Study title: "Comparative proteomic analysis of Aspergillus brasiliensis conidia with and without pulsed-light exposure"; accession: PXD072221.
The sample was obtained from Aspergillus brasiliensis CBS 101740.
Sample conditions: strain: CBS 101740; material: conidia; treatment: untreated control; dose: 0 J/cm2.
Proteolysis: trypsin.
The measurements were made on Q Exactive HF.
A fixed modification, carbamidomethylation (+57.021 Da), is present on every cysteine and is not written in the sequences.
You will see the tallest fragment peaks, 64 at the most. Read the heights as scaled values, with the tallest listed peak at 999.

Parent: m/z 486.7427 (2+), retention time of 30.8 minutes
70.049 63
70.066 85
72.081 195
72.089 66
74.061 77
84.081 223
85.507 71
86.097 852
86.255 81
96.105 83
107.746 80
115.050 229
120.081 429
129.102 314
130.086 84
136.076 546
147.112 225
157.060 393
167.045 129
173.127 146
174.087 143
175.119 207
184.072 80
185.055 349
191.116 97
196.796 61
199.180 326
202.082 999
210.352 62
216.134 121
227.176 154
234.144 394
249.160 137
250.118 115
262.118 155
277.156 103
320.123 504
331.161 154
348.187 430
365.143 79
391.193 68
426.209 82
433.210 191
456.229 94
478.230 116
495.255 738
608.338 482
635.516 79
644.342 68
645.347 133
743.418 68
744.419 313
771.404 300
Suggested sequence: SNYLFNSK 99%
Molecular formula: C44H65N11O14 | Monoisotopic mass: 971.4712 Da | Error: -0.4 ppm | Intensity explained: 64% | Cleavages seen: 6 of 7 | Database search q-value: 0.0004 | Neutral mass: 971.471 Da | Order not shown by the fragments: S1-N2
Interpreted peaks:
mz,ion
84.081,Imm-K-17
86.097,Imm-L/I
120.081,Imm-F
129.102,y1-18
130.086,y1-17
136.076,Imm-Y
147.112,y1
174.087,a2
184.072,b2-18
185.055,b2-17
202.082,b2
216.134,y2-18
234.144,y2
249.160,int(YL-28)
262.118,int(FN)
277.156,int(YL)
331.161,y3-17
348.187,y3
365.143,b3
391.193,int(NYL)
478.230,b4
495.255,y4
608.338,y5
771.404,y6